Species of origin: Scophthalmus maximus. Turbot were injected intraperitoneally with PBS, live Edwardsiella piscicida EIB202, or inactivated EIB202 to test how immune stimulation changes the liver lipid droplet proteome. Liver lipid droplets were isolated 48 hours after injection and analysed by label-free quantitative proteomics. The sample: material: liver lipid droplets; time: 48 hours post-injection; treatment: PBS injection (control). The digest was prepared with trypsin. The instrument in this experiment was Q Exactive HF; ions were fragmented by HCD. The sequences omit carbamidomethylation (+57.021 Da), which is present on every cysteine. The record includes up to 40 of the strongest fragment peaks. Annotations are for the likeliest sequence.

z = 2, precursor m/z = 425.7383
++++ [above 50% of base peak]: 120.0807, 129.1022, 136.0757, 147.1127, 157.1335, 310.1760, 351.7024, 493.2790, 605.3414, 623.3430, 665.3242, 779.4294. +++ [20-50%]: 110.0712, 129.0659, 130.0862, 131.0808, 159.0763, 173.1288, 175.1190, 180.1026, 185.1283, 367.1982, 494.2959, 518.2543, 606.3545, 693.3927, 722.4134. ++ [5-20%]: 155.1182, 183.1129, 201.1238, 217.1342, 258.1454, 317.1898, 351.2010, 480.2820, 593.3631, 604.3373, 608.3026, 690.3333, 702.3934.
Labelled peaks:
129.0659 b2
129.1022 y1-H2O
130.0862 y1-NH3
136.0757 imm Y
147.1127 y1
310.1760 y2
494.2959 y4
623.3430 y5
722.4134 y6
779.4294 y7
Putative IDs: {"AGVEALYK": "secure"}
Modifications: none
Molecular formula: C39H63N9O12
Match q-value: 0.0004
Order taken from the database: A5-L6